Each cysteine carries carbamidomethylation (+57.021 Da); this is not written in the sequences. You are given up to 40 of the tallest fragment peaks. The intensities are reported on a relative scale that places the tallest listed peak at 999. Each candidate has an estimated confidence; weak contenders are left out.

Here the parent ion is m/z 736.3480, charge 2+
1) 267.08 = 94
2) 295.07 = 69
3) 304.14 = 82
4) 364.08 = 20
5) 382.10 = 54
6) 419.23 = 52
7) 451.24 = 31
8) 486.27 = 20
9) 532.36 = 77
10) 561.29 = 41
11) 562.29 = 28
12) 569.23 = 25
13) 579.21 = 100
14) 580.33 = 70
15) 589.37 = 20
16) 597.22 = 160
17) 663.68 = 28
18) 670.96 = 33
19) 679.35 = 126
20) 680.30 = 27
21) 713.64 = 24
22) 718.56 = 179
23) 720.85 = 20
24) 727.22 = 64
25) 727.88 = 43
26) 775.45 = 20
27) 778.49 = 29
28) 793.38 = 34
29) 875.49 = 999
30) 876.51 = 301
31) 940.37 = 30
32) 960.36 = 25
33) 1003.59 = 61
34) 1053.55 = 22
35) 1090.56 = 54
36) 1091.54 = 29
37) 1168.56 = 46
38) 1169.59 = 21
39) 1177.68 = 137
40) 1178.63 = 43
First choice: MYSSQPVFLDER
Confidence in the match: high, 99%
Mods: none
Calculated mass: 1470.6813 Da
Precursor mass error: +0.1 ppm
Explained intensity: 84%
Bonds covered: 10 of 11
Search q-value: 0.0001
Protein match: Iron-sulfur cluster assembly protein (Tb10.389.1785, Q389E2)
Taxon: Trypanosoma brucei
Precursor neutral mass: 1470.681 Da
Peak labels: 267.08 a2, 295.07 b2, 304.14 y2, 364.08 b3-H2O, 382.10 b3, 419.23 y3, 451.24 b4-H2O, 532.36 y4, 569.23 a5, 579.21 b5-H2O, 589.37 y10²⁺, 597.22 b5, 670.96 y11²⁺, 679.35 y5, 680.30 y5 isotope, 775.45 b7-H2O, 778.49 y6, 793.38 b7, 875.49 y7, 876.51 y7 isotope, 940.37 b8, 1003.59 y8, 1053.55 b9, 1090.56 y9, 1091.54 y9 isotope, 1168.56 b10, 1169.59 b10 isotope, 1177.68 y10, 1178.63 y10 isotope

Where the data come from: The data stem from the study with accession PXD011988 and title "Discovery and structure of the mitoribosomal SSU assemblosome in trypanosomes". Species sampled: Trypanosoma brucei brucei TREU927. Experimental condition: strain: TREU927; material: affinity-purified mitoribosomal small subunit assembly intermediate. Digested with trypsin. Spectra were acquired on LTQ Orbitrap Elite. Fragment m/z values are accurate only to about 0.5.